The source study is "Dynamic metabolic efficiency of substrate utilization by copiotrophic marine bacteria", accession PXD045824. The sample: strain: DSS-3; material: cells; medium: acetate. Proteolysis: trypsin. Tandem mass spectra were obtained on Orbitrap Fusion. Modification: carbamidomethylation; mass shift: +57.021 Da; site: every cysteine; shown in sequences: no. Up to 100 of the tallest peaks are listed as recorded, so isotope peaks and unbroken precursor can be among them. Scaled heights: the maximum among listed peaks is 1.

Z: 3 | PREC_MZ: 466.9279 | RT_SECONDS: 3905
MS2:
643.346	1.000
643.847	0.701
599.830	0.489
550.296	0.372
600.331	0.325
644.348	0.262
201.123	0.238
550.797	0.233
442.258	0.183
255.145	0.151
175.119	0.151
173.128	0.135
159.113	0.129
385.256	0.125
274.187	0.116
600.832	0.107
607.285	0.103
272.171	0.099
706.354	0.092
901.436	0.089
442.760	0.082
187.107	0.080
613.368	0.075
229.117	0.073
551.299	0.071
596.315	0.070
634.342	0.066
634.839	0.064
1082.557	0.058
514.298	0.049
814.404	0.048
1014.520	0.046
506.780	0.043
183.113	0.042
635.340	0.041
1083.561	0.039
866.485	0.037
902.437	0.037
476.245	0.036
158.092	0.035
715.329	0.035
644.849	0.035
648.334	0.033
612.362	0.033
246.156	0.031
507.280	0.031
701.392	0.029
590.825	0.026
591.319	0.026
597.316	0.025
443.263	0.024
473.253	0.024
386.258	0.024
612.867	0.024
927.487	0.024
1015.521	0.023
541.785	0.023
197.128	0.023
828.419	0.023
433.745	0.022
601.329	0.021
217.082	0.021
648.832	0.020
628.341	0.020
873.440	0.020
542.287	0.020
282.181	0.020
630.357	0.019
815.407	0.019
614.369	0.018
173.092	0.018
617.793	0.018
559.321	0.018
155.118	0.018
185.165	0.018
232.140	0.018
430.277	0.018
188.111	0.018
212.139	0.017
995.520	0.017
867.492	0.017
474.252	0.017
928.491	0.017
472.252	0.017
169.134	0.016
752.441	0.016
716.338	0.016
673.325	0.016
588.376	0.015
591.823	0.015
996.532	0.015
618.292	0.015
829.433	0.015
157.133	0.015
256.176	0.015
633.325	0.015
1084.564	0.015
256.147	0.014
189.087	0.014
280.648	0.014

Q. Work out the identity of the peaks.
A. 158.09 y(1)-NH3, 159.11 internal SV-CO, 173.13 a(2), 175.12 y(1), 183.11 b(2)-H2O, 187.11 internal SV, 188.11 internal SV iso1, 189.09 internal SE-CO, 201.12 b(2), 217.08 internal SE, 229.12 internal VE, 255.15 y(2)-NH3, 256.15 y(2)-NH3 iso1, 256.18 internal RV, 272.17 y(2), 282.18 b(3)-H2O, 385.26 y(3), 386.26 y(3) iso1, 433.75 y(7)-NH3++, 442.26 y(7)++, 442.76 y(7)++ iso1, 443.26 y(7)++ iso2, 506.78 y(8)++, 507.28 y(8)++ iso1, 514.30 y(4), 541.79 y(9)-NH3++, 542.29 y(9)-NH3++ iso1, 550.30 y(9)++, 550.80 y(9)++ iso1, 551.30 y(9)++ iso2, 590.83 y(10)-H2O++, 591.32 y(10)-NH3++, 591.82 y(10)-NH3++ iso1, 599.83 y(10)++, 600.33 y(10)++ iso1, 600.83 y(10)++ iso2, 601.33 y(10)++ iso3, 613.37 y(5), 614.37 y(5) iso1, 634.34 y(11)-H2O++, 634.84 y(11)-H2O++ iso1, 635.34 y(11)-H2O++ iso2, 643.35 y(11)++, 643.85 y(11)++ iso1, 644.35 y(11)++ iso2, 644.85 y(11)++ iso3, 752.44 y(6)-NH3, 866.49 y(7)-NH3, 867.49 y(7)-NH3 iso1, 995.52 y(8)-NH3, 996.53 y(8)-NH3 iso1, 1014.52 b(9), 1015.52 b(9) iso1, 1082.56 y(9)-NH3, 1083.56 y(9)-NH3 iso1, 1084.56 y(9)-NH3 iso2

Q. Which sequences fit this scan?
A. ISVSENRVEIPR
Certainty: very strong

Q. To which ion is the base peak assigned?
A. m/z 643.346 is identified as y(11)++, representing the last 11 residues (SVSENRVEIPR), charge 2+.

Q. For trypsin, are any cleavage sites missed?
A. The peptide has 1, after R7.